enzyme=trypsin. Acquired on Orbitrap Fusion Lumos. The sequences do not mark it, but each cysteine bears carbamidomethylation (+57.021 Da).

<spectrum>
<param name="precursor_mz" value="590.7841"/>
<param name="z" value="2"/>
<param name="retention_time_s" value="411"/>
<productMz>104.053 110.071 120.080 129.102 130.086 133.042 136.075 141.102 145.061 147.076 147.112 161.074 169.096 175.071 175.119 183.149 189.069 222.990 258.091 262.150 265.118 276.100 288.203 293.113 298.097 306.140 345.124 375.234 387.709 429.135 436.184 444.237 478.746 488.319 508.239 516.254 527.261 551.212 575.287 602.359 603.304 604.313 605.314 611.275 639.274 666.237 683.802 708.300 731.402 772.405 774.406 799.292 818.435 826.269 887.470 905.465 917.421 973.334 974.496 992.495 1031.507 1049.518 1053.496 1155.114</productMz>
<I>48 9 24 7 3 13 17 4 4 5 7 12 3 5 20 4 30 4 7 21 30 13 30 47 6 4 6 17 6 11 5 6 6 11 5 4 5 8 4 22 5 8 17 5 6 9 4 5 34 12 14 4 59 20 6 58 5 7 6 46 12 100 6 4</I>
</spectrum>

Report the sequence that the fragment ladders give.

The precursor at m/z 590.7841 with charge 2+ has a neutral mass of 1179.554 Da.

y ladder from the C-terminus, baseline water + proton = 19.018:
y1 175.119: +156.101 = R
y2 262.150: +87.031 = S
y3 375.234: +113.084 = L/I
y4 488.319: +113.085 = L/I
y5 602.359: +114.040 = N
y6 731.402: +129.043 = E
y7 818.435: +87.033 = S
y8 905.465: +87.030 = S
y9 992.495: +87.030 = S
y10 1049.518: +57.023 = G
Beyond the last y ion, up to the whole peptide (MH+): 131.04 = M

Starting from a proton (1.007), the b series reads from the N-terminus:
b2 189.069: +188.062 = a gap that may be G + M, or S + T (this step gives no order)
b3 276.100: +87.031 = S

The peptide in the match is MGSSSENLLSR, at 1179.555 Da by calculation. The mass differences alone cannot distinguish L from I.

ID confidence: 99%
Peak assignments: 175.119 (y1) | 262.150 (y2) | 375.234 (y3) | 488.319 (y4) | 602.359 (y5) | 731.402 (y6) | 818.435 (y7) | 905.465 (y8) | 992.495 (y9) | 1049.518 (y10) | 189.069 (b2) | 276.100 (b3) | 974.496 (y9-H2O) | 1031.507 (y10-H2O) | 516.254 (y10-H2O++) | 258.091 (b3-H2O) | 345.124 (b4-H2O) | 161.074 (a2) | 145.061 (int GS) | 147.076 (int SS-CO) | 175.071 (int SS) | 104.053 (M immonium)